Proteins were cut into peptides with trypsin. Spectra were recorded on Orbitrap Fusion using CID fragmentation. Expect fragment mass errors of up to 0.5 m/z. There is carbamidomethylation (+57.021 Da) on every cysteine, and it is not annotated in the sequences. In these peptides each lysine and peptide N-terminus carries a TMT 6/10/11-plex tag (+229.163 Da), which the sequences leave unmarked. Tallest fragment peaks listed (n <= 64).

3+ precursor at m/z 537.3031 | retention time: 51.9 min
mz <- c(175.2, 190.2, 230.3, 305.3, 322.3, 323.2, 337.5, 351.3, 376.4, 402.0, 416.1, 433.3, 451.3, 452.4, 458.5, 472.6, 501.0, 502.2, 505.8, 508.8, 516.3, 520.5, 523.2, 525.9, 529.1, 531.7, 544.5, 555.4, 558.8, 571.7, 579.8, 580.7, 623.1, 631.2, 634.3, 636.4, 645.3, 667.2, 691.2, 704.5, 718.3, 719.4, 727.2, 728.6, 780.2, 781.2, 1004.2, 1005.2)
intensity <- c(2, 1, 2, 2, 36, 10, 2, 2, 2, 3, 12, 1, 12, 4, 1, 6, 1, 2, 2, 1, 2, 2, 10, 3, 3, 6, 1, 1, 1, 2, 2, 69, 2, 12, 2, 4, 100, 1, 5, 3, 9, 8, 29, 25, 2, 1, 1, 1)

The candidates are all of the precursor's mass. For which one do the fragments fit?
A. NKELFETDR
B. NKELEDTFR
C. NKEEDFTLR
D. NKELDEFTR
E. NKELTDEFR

Select E (NKELTDEFR). Ion matches (b and y): 9 for A, 10 for B, 6 for C, 8 for D and 13 for E.

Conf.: high, 99%
Annotation: [(175.2, "y1"), (305.3, "y2-NH3"), (322.3, "y2"), (416.1, "b3 2+"), (451.3, "y3"), (452.4, "y3 isotope"), (472.6, "b4 2+"), (523.2, "b5 2+"), (580.7, "b6 2+"), (634.3, "y8 2+"), (645.3, "b7 2+"), (718.3, "b8 2+")]